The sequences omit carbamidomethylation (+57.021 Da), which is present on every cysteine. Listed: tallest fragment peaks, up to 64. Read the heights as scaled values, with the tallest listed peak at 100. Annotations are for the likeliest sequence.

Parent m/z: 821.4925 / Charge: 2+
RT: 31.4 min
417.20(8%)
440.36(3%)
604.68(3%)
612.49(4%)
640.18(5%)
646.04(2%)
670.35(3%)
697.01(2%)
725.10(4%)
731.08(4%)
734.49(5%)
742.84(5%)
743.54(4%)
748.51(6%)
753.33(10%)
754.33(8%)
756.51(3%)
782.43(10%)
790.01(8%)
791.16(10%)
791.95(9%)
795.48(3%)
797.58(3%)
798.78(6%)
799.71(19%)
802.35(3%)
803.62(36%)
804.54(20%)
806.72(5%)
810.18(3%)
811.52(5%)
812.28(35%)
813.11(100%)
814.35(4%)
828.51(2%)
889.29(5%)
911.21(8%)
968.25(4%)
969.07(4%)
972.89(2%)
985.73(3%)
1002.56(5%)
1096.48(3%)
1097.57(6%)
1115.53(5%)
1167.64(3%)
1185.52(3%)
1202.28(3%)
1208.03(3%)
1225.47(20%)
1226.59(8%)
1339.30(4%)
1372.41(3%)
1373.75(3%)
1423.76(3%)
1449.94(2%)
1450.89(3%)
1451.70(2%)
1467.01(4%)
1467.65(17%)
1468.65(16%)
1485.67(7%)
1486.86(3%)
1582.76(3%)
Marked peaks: {"813.11": "precursor-NH3^2", "812.28": "precursor-H2O^2", "1225.47": "b12", "1467.65": "b14", "753.33": "b7", "782.43": "a8", "911.21": "b9", "417.20": "y3", "1226.59": "b12 isotope", "1485.67": "y14", "889.29": "y8", "1115.53": "y10", "640.18": "b6", "1096.48": "b11", "1486.86": "y14 isotope", "1185.52": "y11-NH3"}
Peptide: RLGISLLGTGKELER (high)
Monoisotopic mass: 1640.9574 Da
Precursor error: +8.0 ppm
Intensity explained: 48%
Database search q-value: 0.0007
From protein: Small ribosomal subunit protein uS4 (rpsD, A0A2T5IR70)
Position in protein: 14-28
Measured neutral mass: 1640.970 Da

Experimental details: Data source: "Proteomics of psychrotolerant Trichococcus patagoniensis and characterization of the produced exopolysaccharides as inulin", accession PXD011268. The biological source of the sample is Trichococcus patagoniensis. Digestion: trypsin. The instrument was LTQ Orbitrap, and the fragmentation method was CID. Fragment tolerance: 0.5 m/z.